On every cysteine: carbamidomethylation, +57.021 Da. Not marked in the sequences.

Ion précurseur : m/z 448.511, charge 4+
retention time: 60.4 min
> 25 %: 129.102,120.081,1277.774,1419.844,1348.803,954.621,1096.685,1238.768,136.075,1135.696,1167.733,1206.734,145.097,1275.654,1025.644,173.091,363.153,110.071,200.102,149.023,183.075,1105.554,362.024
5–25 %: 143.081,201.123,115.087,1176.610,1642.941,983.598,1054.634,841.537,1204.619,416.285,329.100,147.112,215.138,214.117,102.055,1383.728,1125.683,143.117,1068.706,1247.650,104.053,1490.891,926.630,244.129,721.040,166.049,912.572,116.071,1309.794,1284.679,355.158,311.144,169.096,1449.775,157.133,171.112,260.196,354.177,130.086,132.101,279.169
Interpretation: AQTAAAAAPRIKKFAIY (confidence 0.90)
Molecular formula: C83H135N23O21
Bonds covered: 7 of 16
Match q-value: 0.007
Measured neutral mass: 1790.015 Da
Fragment matches:
1135.696: y9+
1206.734: y10+
1277.774: y11+
1348.803: y12+
1419.844: y13+
1490.891: y14+
200.102: b2+
183.075: b2-NH3+
354.177: b4-H2O+
355.158: b4-NH3+
214.117: int. AAA
244.129: int. TAA
120.081: imm. F
136.075: imm. Y

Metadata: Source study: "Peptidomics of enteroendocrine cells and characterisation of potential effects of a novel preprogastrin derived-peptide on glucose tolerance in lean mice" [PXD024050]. In terms of species, the sample is from Mus musculus. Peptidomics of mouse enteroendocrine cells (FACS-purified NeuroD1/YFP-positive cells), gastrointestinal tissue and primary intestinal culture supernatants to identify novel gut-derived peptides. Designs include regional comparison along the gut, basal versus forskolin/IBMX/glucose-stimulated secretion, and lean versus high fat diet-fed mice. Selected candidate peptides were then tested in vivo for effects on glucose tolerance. There was no protease digestion in this experiment. The spectra were recorded on Q Exactive.